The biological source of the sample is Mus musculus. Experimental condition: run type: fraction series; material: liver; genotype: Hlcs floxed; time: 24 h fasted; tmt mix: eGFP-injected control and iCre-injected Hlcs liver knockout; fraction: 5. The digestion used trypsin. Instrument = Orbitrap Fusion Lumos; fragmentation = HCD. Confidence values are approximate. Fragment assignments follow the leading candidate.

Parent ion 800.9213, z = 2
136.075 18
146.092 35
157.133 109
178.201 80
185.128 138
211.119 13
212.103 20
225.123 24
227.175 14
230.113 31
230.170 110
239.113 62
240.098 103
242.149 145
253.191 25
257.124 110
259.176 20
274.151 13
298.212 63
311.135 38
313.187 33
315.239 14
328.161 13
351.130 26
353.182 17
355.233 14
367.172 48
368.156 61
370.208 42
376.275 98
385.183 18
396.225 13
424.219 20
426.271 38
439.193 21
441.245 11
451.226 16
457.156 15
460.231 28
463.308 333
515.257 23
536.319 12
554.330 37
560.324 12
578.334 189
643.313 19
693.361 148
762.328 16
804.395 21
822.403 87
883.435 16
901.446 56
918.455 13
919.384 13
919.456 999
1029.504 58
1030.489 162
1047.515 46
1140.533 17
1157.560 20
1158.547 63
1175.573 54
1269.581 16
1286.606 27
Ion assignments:
y_1	376.275
y_2	463.308
y_3	578.334
y_4	693.361
y_5	822.403
y_6	919.456
y_6++	460.231
y_7	1047.515
y_8	1175.573
b_2	185.128
b_3	298.212
b_4	426.271
b_5	554.330
y_3-H2O	560.324
y_5-H2O	804.395
y_6-H2O	901.446
y_6-H2O++	451.226
y_7-H2O	1029.504
y_7-NH3	1030.489
y_7-H2O++	515.257
y_8-H2O	1157.560
y_8-NH3	1158.547
y_9-NH3	1286.606
y_9-H2O++	643.313
b_5-H2O	536.319
a_2	157.133
LL internal	227.175
LQ internal	242.149
QQ internal	257.124
LLQ internal	355.233
LQQ internal	370.208
QQQ internal	385.183
PEDD internal	457.156
tag ion	230.170
Leading candidate: ALLQQQPEDDSK[TMT6plex]
Confidence: 0.99
Lower-ranked matches: none in contention
PTMs: a TMT 6/10/11-plex tag on K12
Formula: C65[13C]4H114N17[15N]O25
Calculated monoisotopic mass: 1599.8307 Da
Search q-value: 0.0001
Protein match: Signal recognition particle subunit SRP68 (Srp68, Q8BMA6)
Residues whose order the peaks leave open: A1-L2